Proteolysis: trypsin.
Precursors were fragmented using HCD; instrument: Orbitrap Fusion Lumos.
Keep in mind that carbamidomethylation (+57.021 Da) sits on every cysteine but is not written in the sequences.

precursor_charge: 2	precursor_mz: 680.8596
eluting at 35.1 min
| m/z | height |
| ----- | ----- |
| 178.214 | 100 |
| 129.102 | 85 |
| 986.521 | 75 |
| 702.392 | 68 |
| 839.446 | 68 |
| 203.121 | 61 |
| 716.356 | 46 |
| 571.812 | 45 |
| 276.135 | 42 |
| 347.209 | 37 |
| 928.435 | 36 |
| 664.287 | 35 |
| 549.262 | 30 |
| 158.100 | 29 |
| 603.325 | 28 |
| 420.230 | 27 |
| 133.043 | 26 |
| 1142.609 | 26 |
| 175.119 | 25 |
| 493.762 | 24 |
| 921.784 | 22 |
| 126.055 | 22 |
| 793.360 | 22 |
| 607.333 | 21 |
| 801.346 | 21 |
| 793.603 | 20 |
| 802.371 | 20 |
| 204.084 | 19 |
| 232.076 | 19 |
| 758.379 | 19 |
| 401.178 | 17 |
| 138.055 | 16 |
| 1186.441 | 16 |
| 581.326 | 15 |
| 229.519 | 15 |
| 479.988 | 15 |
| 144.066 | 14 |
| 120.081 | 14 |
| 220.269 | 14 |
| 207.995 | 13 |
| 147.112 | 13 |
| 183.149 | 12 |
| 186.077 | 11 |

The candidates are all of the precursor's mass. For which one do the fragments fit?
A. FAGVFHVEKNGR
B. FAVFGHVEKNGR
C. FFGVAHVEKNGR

Chosen: A (FAGVFHVEKNGR). Matched b and y ions per candidate: 11 for A, 8 for B and 6 for C.

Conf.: very high, 99%
Fragment annotation: 120.081 immonium F | 175.119 y(1) | 276.135 b(3) | 420.230 y(7)(2+) | 493.762 y(8)(2+) | 571.812 y(10)(2+) | 603.325 y(5) | 607.333 y(11)(2+) | 702.392 y(6) | 839.446 y(7) | 986.521 y(8) | 1142.609 y(10)